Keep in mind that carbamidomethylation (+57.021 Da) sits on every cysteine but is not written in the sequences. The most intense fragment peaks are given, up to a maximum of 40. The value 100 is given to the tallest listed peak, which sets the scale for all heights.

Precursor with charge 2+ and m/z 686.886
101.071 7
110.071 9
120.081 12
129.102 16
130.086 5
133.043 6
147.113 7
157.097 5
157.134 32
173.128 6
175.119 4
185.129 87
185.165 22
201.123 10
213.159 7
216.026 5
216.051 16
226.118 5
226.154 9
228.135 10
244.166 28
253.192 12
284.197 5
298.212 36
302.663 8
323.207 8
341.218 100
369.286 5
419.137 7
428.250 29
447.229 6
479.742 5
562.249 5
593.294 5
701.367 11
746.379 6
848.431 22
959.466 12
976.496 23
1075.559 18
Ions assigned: 147.113: y1 | 244.166: y2 | 341.218: y3 | 428.250: y4 | 701.367: y6 | 848.431: y7 | 976.496: y8 | 1075.559: y9 | 185.129: b2 | 298.212: b3 | 129.102: y1-H2O | 130.086: y1-NH3 | 226.154: y2-H2O | 323.207: y3-H2O | 959.466: y8-NH3 | 479.742: y8-H2O^2 | 157.134: a2 | 173.128: int. IS-CO | 185.165: int. LV-CO | 201.123: int. IS | 213.159: int. LV | 228.135: int. VQ | 284.197: int. ALV | 101.071: immonium Q | 120.081: immonium F | 133.043: immonium C(cam)
Assignment: IALVQFCISPPK, probability 0.99
Modified residues: only the fixed ones; Chemical formula: C64H105N15O16S; Theoretical neutral mass: 1371.7584 Da; Cleavages seen: 9 of 11; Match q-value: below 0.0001; Organism: Echinococcus multilocularis; Residues the ladder does not order: I1-A2, C7-I8

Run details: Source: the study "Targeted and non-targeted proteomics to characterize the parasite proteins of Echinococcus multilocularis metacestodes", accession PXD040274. The sample is from Echinococcus multilocularis. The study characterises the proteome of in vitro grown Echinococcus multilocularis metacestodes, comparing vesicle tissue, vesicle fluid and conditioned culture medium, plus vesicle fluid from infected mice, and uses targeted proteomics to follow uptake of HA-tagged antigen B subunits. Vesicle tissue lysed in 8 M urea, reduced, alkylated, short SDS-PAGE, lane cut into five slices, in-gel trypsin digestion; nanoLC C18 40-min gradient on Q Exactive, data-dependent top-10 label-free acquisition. Sample conditions: material: metacestode vesicle tissue; method: nanoLC C18, Q Exactive, data-dependent label-free. The digesting enzyme was trypsin. Which fragmentation method? HCD.